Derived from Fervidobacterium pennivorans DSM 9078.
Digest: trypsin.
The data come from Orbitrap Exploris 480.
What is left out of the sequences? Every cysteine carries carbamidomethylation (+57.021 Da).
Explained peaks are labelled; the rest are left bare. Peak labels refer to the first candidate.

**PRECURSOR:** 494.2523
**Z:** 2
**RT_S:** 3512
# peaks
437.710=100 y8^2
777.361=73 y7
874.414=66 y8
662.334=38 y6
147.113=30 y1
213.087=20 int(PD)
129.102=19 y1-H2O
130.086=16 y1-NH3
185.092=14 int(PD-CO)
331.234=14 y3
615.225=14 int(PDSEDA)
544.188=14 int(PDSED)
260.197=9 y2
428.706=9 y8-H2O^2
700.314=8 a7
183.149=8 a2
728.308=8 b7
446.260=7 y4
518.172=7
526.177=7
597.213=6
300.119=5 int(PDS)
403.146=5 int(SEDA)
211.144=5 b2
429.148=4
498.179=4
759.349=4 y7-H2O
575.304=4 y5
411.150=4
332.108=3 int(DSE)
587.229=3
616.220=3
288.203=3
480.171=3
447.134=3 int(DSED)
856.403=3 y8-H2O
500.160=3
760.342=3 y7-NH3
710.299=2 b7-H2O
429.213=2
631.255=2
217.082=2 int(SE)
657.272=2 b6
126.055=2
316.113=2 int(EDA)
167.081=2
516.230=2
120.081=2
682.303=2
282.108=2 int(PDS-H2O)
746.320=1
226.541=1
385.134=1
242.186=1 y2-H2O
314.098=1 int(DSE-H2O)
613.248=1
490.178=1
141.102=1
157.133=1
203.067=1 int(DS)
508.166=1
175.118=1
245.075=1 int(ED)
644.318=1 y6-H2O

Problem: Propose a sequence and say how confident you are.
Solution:
1) IPDSEDALK: 99%

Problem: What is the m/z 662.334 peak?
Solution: The peak at m/z 662.334 is assigned to y6, which represents the last 6 residues (SEDALK), charge 1+.

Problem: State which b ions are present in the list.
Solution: b2, b6 and b7.

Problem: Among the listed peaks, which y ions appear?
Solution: y1, y2, y3, y4, y5, y6, y7 and y8.